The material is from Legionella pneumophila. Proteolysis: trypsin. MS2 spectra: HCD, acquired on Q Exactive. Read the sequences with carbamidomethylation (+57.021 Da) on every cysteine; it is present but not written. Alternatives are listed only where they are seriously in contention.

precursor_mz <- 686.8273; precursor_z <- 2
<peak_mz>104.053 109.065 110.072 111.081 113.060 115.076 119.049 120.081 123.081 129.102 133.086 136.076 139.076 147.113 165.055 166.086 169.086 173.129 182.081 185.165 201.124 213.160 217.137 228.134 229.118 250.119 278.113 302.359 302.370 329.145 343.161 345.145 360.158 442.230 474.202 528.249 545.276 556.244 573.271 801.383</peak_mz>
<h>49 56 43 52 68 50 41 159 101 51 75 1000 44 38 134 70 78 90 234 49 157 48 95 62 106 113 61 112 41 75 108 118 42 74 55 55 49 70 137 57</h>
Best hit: MLDNVIDINYY (confidence 0.99)
Mods: none | Calculated monoisotopic mass: 1371.6381 Da | Precursor error: +1.5 ppm | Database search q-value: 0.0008 | Cleavage: one end was not made by the enzyme | Order taken from the database: M1-D3, I6-D7, I8-N9
Annotation: Imm-M at 104.053; Imm-Y at 136.076; y1 at 182.081; internal-VI-CO at 185.165; internal-LD-CO at 201.124; internal-VI at 213.160; a2 at 217.137; internal-IN at 228.134; internal-LD at 229.118; internal-NY-CO at 250.119; internal-NY at 278.113; internal-DNV at 329.145; internal-LDN at 343.161; y2 at 345.145; b3 at 360.158; internal-LDNV at 442.230; b4 at 474.202; a5 at 545.276; b5-NH3 at 556.244; b5 at 573.271; b7 at 801.383